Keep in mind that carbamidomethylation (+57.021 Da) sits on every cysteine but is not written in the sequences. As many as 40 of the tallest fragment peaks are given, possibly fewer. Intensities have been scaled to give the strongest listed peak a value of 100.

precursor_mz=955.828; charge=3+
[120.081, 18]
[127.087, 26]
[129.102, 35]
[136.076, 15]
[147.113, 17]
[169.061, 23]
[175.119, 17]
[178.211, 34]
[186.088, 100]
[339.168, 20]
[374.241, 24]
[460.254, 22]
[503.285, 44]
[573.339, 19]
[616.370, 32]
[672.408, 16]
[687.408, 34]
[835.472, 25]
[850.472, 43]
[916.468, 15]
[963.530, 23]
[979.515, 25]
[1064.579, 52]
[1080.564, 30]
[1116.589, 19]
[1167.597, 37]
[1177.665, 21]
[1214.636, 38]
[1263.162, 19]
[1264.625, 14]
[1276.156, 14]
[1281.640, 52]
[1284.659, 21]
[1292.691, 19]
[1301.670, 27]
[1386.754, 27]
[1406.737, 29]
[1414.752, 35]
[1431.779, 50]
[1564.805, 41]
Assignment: unknown

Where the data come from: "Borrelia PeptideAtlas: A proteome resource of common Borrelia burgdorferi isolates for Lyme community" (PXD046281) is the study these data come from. Organism(s): Borreliella burgdorferi. Recorded for this sample: run type: fraction series; strain: B31-5A4; extract: total proteome, high pH reversed-phase fractionation; fraction: fraction 8.